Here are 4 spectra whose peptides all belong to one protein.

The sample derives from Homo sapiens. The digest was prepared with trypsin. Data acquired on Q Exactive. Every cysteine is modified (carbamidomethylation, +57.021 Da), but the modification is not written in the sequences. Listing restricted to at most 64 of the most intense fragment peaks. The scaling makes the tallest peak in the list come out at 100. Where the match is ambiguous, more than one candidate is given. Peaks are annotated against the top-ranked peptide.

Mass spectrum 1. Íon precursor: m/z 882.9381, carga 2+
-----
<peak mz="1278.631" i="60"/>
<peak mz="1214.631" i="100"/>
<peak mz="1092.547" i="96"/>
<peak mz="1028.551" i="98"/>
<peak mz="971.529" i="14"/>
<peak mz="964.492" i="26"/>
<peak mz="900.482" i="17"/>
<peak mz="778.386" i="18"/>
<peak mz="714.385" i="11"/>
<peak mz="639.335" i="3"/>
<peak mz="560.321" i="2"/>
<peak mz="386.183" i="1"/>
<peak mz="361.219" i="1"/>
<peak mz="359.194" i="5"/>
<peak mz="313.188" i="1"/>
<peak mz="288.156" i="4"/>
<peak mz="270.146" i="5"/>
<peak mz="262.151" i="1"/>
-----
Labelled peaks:
262.15,y2
361.22,y3
560.32,y5
778.39,y7
964.49,y9
1092.55,y11
1278.63,y12
288.16,b3
359.19,b4
971.53,y10-CH4SO
1028.55,y11-CH4SO
1214.63,y12-CH4SO
270.15,b3-H2O
313.19,int. LAQ
386.18,int. AQW
Peptide call: SSLAQWGASVAM[Oxidation]QAVSR
Confidence: confident, 99%

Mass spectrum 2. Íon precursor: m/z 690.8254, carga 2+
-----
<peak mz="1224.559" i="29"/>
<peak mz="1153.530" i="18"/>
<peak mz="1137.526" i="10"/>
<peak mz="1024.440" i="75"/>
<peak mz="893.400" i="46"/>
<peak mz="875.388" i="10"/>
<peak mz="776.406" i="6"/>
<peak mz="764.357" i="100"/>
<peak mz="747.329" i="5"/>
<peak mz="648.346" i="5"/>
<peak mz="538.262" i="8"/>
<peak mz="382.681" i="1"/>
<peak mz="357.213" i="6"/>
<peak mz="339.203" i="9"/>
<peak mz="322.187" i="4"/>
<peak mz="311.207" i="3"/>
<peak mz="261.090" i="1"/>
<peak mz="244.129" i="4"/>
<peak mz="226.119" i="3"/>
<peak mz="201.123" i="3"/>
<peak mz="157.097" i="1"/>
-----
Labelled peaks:
322.19,y2
538.26,y4
764.36,y6
382.68,y6^2+
893.40,y7
1024.44,y8
1137.53,y9
1224.56,y10
157.10,b1
244.13,b2
357.21,b3
747.33,y6-NH3
875.39,y7-H2O
226.12,b2-H2O
339.20,b3-H2O
201.12,int. SL
261.09,int. ME
Peptide call: [Carbamyl]-LSLMEPESEFR
Confidence: probable, 85%

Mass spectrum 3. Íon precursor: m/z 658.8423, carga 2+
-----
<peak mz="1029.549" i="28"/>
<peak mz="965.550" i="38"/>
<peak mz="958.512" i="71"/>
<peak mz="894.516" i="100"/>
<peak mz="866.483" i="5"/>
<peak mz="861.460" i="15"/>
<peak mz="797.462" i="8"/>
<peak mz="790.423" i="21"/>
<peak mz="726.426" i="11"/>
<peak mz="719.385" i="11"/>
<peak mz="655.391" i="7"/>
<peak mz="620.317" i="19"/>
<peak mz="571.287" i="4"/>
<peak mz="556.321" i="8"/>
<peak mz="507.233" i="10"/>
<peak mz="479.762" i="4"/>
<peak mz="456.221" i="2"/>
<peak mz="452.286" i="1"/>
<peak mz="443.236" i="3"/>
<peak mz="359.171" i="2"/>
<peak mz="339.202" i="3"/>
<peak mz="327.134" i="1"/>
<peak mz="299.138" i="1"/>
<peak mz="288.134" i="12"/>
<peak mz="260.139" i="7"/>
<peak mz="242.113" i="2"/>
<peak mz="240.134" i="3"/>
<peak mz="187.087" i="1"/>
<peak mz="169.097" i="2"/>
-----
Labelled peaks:
507.23,y5
620.32,y6
719.39,y7
790.42,y8
861.46,y9
958.51,y10
479.76,y10^2+
1029.55,y11
288.13,b2
359.17,b3
456.22,b4
443.24,y5-CH4SO
556.32,y6-CH4SO
655.39,y7-CH4SO
726.43,y8-CH4SO
797.46,y9-CH4SO
894.52,y10-CH4SO
965.55,y11-CH4SO
260.14,a2
169.10,int. AP
240.13,int. APA
339.20,int. PAAV
452.29,int. PAAVL
Peptide call: TWAPAAVLGM[Oxidation]AGR
Confidence: confident, 99%

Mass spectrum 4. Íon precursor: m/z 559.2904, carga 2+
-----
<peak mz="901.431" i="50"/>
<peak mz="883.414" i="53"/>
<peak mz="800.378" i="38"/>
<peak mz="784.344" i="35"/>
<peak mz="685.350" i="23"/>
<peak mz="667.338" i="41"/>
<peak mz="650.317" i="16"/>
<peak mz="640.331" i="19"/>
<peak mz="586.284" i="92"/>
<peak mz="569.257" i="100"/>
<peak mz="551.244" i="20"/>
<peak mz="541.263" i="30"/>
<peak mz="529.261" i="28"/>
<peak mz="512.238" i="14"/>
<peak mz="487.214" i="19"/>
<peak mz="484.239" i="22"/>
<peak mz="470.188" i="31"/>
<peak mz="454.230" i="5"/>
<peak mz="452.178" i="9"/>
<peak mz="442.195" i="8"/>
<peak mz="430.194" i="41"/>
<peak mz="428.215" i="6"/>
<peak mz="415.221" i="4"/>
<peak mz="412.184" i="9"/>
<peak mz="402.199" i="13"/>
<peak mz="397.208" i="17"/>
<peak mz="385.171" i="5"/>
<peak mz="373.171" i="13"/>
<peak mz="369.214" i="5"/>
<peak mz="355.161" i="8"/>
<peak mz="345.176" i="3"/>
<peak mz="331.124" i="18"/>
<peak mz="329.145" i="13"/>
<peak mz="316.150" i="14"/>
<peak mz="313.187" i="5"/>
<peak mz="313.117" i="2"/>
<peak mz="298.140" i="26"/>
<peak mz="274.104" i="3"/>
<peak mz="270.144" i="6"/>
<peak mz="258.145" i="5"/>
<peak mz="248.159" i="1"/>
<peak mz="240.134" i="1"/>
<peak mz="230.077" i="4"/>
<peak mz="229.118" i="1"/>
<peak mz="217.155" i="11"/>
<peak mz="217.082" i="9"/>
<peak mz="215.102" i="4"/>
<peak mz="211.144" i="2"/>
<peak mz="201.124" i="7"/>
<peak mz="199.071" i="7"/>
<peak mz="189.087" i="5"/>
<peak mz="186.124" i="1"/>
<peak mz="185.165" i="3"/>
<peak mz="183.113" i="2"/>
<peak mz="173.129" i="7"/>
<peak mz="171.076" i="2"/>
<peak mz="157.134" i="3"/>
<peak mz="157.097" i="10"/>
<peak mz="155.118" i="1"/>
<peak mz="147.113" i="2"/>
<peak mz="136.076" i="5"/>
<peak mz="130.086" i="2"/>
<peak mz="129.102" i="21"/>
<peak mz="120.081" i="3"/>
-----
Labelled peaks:
217.16,y2
157.10,b2
258.15,b3
373.17,b4
487.21,b5
586.28,b6
685.35,b7
800.38,b8
901.43,b9
415.22,y4-H2O
240.13,b3-H2O
355.16,b4-H2O
470.19,b5-NH3
569.26,b6-NH3
667.34,b7-H2O
883.41,b9-H2O
129.10,a2
345.18,a4
173.13,int. VT-CO
183.11,int. VT-H2O
189.09,int. TD-CO
199.07,int. TD-H2O
201.12,int. VT
215.10,int. VD
217.08,int. TD
230.08,int. DN
298.14,int. VTD-H2O
313.19,int. NVV
316.15,int. VTD
329.15,int. DNV
331.12,int. TDN
428.22,int. DNVV
430.19,int. VTDN
Peptide call: GVTDNVVDTVV
Confidence: confident, 99%

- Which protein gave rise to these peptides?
  Perilipin-1 (PLIN1, O60240).

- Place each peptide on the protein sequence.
  SSLAQWGASVAMQAVSR (258-274), TWAPAAVLGMAGR (351-363), GVTDNVVDTVV (389-399), LSLMEPESEFR (407-417).

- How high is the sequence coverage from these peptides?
  They cover 52 of 522 residues (10%).